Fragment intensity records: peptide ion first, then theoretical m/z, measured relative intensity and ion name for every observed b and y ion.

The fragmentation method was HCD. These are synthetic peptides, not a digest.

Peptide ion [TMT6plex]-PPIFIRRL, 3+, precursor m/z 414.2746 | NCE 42
132.102, 2% (y_1)
222.656, 6% (y_3++)
279.198, 3% (y_4++)
288.203, 26% (y_2)
327.223, 100% (b_1)
352.732, 5% (y_5++)
409.274, 5% (y_6++)
424.276, 7% (b_2)
444.304, 8% (y_3)
457.800, 25% (y_7++)
537.360, 48% (b_3)
684.428, 13% (b_4)
704.457, 12% (y_5)
817.541, 6% (y_6)
914.593, 32% (y_7)

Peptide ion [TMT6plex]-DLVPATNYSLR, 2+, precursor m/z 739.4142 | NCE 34
175.119, 32% (y_1)
288.203, 4% (y_2)
345.197, 61% (b_1)
375.235, 3% (y_3)
458.281, 76% (b_2)
461.243, 1% (y_8++)
538.298, 3% (y_4)
557.350, 100% (b_3)
652.341, 3% (y_5)
654.402, 2% (b_4)
725.440, 10% (b_5)
753.389, 4% (y_6)
824.426, 4% (y_7)
826.487, 7% (b_6)
921.479, 97% (y_8)
940.530, 11% (b_7)
1020.547, 15% (y_9)
1103.593, 3% (b_8)
1133.631, 27% (y_10)
1190.625, 4% (b_9)
1303.710, 4% (b_10)

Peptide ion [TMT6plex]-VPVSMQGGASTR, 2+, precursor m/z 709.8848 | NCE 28
175.119, 5% (y_1)
329.239, 100% (b_1)
525.360, 3% (b_3)
545.769, 5% (y_11++)
548.279, 2% (y_6)
612.392, 1% (b_4)
676.337, 1% (y_7)
743.432, 1% (b_5)
807.378, 1% (y_8)
894.410, 3% (y_9)
1090.531, 34% (y_11)

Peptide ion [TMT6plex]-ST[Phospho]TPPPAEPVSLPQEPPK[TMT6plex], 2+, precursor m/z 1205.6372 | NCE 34
317.202, 5% (b_1)
376.276, 29% (y_1)
473.328, 13% (y_2)
498.216, 10% (b_2)
570.381, 100% (y_3)
599.264, 8% (b_3)
699.424, 7% (y_4)
857.982, 6% (y_14++)
906.509, 21% (y_15++)
924.535, 49% (y_6)
961.459, 2% (b_7)
1037.619, 5% (y_7)
1090.502, 7% (b_8)
1124.651, 7% (y_8)
1320.772, 11% (y_10)
1449.815, 3% (y_11)
1617.905, 2% (y_13)
1714.958, 5% (y_14)
1812.010, 10% (y_15)

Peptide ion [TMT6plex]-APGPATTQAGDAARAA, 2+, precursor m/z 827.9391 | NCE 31
301.207, 93% (b_1)
455.282, 7% (b_3)
459.267, 100% (y_5)
677.839, 67% (y_15++)
747.897, 13% (b_14++)
783.415, 7% (b_15++)
1196.611, 40% (b_11)
1354.671, 67% (y_15)

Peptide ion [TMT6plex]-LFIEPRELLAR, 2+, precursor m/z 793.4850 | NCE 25
175.119, 39% (y_1)
246.156, 3% (y_2)
343.254, 14% (b_1)
427.764, 8% (y_7++)
472.324, 27% (y_4)
490.323, 8% (b_2)
601.367, 5% (y_5)
603.407, 7% (b_3)
622.362, 5% (y_10++)
706.429, 10% (b_10++)
732.449, 100% (b_4)
757.468, 3% (y_6)
854.521, 92% (y_7)
983.563, 3% (y_8)
985.603, 5% (b_6)
1096.647, 5% (y_9)
1114.646, 24% (b_7)
1243.716, 8% (y_10)
1411.851, 25% (b_10)

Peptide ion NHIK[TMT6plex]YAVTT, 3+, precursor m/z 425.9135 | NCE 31
120.066, 51% (y_1)
221.113, 26% (y_2)
252.109, 69% (b_2)
361.729, 49% (b_4++)
365.193, 18% (b_3)
443.261, 59% (b_5++)
456.274, 10% (y_6++)
478.779, 100% (b_6++)
528.314, 24% (b_7++)

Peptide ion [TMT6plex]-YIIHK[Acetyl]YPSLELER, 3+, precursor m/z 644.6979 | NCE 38
175.119, 27% (y_1)
304.162, 2% (y_2)
378.734, 11% (b_4++)
393.234, 19% (b_1)
417.246, 13% (y_3)
422.232, 6% (y_7++)
463.787, 42% (b_5++)
506.318, 56% (b_2)
545.318, 6% (b_6++)
546.288, 6% (y_4)
619.402, 84% (b_3)
659.372, 9% (y_5)
746.404, 17% (y_6)
756.461, 33% (b_4)
843.457, 100% (y_7)
926.566, 4% (b_5)
1006.520, 27% (y_8)
1176.626, 7% (y_9)
1313.685, 2% (y_10)

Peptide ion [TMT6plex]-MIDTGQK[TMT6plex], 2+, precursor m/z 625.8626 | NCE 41
361.211, 100% (b_1)
376.276, 79% (y_1)
474.295, 31% (b_2)
504.334, 14% (y_2)
561.356, 35% (y_3)
589.322, 98% (b_3)
662.403, 87% (y_4)
690.369, 19% (b_4)
747.391, 11% (b_5)
777.430, 38% (y_5)
875.449, 17% (b_6)
890.514, 28% (y_6)

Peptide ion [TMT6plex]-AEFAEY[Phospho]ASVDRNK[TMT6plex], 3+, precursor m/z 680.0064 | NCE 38
301.207, 23% (b_1)
323.714, 100% (y_3++)
376.276, 39% (y_1)
381.227, 25% (y_4++)
430.250, 40% (b_2)
430.761, 14% (y_5++)
474.277, 12% (y_6++)
490.319, 28% (y_2)
509.796, 8% (y_7++)
577.318, 23% (b_3)
631.311, 18% (y_8++)
646.420, 7% (y_3)
648.355, 35% (b_4)
695.832, 6% (y_9++)
731.350, 18% (y_10++)
774.850, 8% (b_11++)
777.398, 51% (b_5)
804.885, 22% (y_11++)
831.872, 6% (b_12++)
869.406, 13% (y_12++)
1020.428, 13% (b_6)
1091.465, 8% (b_7)
1178.497, 5% (b_8)
1392.592, 8% (b_10)

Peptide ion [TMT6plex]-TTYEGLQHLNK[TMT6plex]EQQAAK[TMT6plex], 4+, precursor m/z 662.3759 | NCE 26
376.276, 11% (y_1)
447.313, 22% (y_2)
518.350, 22% (y_3)
542.323, 44% (y_10+++)
580.301, 50% (b_8++)
581.998, 22% (b_11+++)
585.009, 6% (y_11+++)
625.012, 33% (b_12+++)
630.887, 17% (y_7++)
636.843, 33% (b_9++)
641.711, 33% (y_13+++)
646.409, 11% (y_4)
667.698, 39% (b_13+++)
687.909, 100% (y_8++)
693.864, 6% (b_10++)
710.385, 39% (b_14+++)
724.371, 22% (b_4)
734.064, 28% (b_15+++)
744.451, 78% (y_9++)
772.762, 6% (y_16+++)
774.467, 11% (y_5)
781.393, 33% (b_5)
812.980, 61% (y_10++)
877.010, 17% (y_11++)
894.477, 22% (b_6)
903.510, 6% (y_6)
937.015, 6% (b_12++)
1022.536, 39% (b_7)

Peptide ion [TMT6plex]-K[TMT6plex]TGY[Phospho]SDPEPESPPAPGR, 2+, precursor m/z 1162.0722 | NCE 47
175.119, 44% (y_1)
329.193, 67% (y_3)
497.283, 25% (y_5)
587.428, 49% (b_1)
594.336, 100% (y_6)
681.368, 68% (y_7)
688.476, 8% (b_2)
810.410, 8% (y_8)
907.463, 78% (y_9)
1133.559, 98% (y_11)
1190.586, 12% (b_6)

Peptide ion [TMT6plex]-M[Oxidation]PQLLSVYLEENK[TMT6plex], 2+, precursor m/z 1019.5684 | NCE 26
376.276, 13% (y_1)
377.206, 100% (b_1)
490.319, 20% (y_2)
602.317, 6% (b_3)
619.361, 18% (y_3)
715.401, 12% (b_4)
748.404, 13% (y_4)
828.485, 15% (b_5)
831.469, 20% (y_12++)
861.488, 10% (y_5)
915.517, 6% (b_6)
1014.586, 11% (b_7)
1024.551, 25% (y_6)
1123.620, 7% (y_7)
1177.649, 4% (b_8)
1210.652, 21% (y_8)
1290.733, 3% (b_9)
1323.736, 9% (y_9)
1419.776, 4% (b_10)
1436.820, 4% (y_10)
1548.818, 3% (b_11)
1661.931, 23% (y_12)